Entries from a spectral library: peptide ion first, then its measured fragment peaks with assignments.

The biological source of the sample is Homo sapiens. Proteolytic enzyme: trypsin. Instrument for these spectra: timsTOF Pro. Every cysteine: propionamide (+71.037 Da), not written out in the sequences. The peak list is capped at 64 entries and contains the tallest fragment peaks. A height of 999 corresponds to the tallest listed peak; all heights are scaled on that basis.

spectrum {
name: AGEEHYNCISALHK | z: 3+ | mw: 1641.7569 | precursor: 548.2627
258.112 : 61 = b3
260.144 : 58
284.175 : 159 = y2
334.134 : 57
381.229 : 114
386.219 : 61
397.257 : 142 = y3
409.223 : 132 = int(SALH)
427.162 : 66
435.672 : 66
468.297 : 209 = y4
469.706 : 142
470.668 : 69
474.183 : 58
474.691 : 81
485.286 : 158
486.238 : 60
488.187 : 103 = b8²⁺
496.211 : 95
524.217 : 82 = b5
530.729 : 66
538.323 : 70
550.275 : 70
555.326 : 999 = y5
602.293 : 207
602.321 : 69
628.818 : 72 = y10²⁺
648.291 : 74
655.392 : 90
656.391 : 103
658.838 : 89
659.278 : 69 = a6
668.409 : 293 = y6
680.828 : 101
687.274 : 211 = b6
688.292 : 79
693.339 : 59 = y11²⁺
693.355 : 73
714.347 : 65
722.861 : 67
730.290 : 60
741.349 : 79
746.316 : 102
757.856 : 62 = y12²⁺
762.338 : 87
766.368 : 90
766.881 : 87
777.863 : 109 = y13-NH3²⁺
786.363 : 133 = y13²⁺
786.869 : 170 = y13²⁺ isotope
801.319 : 475 = b7
823.407 : 79
842.449 : 108 = y7
870.332 : 103
871.335 : 114
876.329 : 88
883.495 : 62
891.381 : 141
947.361 : 68
948.371 : 143
956.490 : 65 = y8
958.344 : 105 = b8-NH3
975.363 : 240 = b8
1017.411 : 59
}
Confidence: firm

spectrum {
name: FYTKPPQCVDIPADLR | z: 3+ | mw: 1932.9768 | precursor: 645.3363
283.145 : 325 = a2
286.162 : 75 = y5²⁺
288.208 : 202 = y2
311.140 : 112 = b2
341.187 : 60
446.711 : 60
467.268 : 72
467.723 : 69
474.265 : 185 = y4
497.763 : 80
509.748 : 83 = b8-H2O²⁺
513.160 : 66
520.777 : 87
528.275 : 78
529.580 : 68
542.262 : 65
544.783 : 62
545.288 : 108
545.965 : 63
552.315 : 65
553.322 : 99
554.288 : 60 = y5-NH3
555.794 : 69
556.706 : 62
557.232 : 66
571.321 : 999 = y5
575.304 : 111
584.592 : 78
606.332 : 59
609.980 : 59
616.790 : 104 = b10-H2O²⁺
630.962 : 68
630.993 : 63
639.654 : 61 = prec-NH3³⁺
639.666 : 72
640.330 : 69 = y11-H2O²⁺
649.334 : 95 = y11²⁺
661.298 : 106
669.343 : 64
684.404 : 299 = y6
697.861 : 784 = y12²⁺
704.882 : 68
711.314 : 151 = int(PPQCVD)
726.362 : 80
734.434 : 66
761.907 : 86 = y13²⁺
770.101 : 74
780.931 : 68
799.427 : 668 = y7
812.425 : 432 = y14²⁺
828.404 : 94
872.388 : 68
885.946 : 71
893.959 : 269 = y15²⁺
894.472 : 162
899.499 : 100
931.463 : 102
940.444 : 109
941.462 : 155
1037.500 : 64
1053.536 : 63
1072.554 : 60 = y9
1108.537 : 104
1250.583 : 85 = b10
}
Confidence: firm